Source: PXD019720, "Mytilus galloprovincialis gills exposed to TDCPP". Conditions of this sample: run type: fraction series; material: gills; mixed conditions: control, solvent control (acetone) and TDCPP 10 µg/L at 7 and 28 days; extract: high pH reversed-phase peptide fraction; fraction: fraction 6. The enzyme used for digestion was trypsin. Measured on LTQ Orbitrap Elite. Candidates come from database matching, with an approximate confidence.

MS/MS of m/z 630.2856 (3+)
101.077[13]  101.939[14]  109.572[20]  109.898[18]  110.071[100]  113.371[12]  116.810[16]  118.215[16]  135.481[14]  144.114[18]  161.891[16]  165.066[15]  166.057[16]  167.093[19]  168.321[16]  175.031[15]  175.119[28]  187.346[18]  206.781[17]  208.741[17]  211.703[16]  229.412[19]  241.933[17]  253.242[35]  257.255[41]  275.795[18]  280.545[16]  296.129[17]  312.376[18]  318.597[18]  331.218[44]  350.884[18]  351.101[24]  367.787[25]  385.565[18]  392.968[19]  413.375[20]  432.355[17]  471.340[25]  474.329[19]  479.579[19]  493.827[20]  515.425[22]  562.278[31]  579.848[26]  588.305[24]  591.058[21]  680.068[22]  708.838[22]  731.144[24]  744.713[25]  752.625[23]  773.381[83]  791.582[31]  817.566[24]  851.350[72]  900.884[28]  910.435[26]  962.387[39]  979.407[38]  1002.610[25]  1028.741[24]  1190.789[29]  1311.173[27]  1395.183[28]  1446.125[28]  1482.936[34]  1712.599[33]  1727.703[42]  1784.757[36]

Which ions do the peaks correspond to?
m/z 175.119: y1
m/z 562.278: y5
m/z 851.350: y7
m/z 979.407: y8
m/z 331.218: b1
m/z 588.305: b3
m/z 773.381: b5
m/z 910.435: b6
m/z 962.387: y8-NH3
m/z 110.071: Imm-H

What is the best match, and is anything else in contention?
{"(+229.16)-TPC(+57.02)QGHQC(+57.02)EGAVC(+57.02)R": "confident, 99%"}

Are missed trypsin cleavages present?
Missed sites: 0.